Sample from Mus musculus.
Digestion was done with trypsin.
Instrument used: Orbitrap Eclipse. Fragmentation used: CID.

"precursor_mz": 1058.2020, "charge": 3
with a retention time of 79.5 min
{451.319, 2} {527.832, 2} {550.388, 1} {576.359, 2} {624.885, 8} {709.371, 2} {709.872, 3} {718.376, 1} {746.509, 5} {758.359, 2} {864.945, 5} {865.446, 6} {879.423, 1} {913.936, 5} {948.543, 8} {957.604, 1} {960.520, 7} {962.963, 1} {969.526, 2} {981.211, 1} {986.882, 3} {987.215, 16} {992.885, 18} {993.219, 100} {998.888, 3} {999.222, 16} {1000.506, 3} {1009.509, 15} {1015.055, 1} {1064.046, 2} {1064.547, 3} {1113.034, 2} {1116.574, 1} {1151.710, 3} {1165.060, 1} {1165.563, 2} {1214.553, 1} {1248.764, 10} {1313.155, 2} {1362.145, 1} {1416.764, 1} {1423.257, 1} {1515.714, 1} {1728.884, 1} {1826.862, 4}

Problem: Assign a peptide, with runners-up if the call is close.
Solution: [TMTpro]-TGIRTDS[Phospho]REDEIS[Phospho]PPPPNPVVK[TMTpro]
Assignment confidence: firm

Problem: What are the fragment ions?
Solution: y9+ (1248.764); y9++ (624.885); b6+ (948.543); y4+ (746.509); b13-H3PO4++ (913.936); b13-H3PO4+ (1826.862); y8+ (1151.710); y16-H3PO4++ M+1 (1064.547); b10-H3PO4++ M+1 (709.872); b10-H3PO4++ (709.371); y7++ (527.832); y1+ (451.319); b18-H3PO4++ M+1 (1165.563); b10++ (758.359); y16-H3PO4++ (1064.046); y16++ (1113.034); b12++ (879.423); y2+ (550.388); y6+ (957.604); b18-H3PO4++ (1165.060); b10+ (1515.714)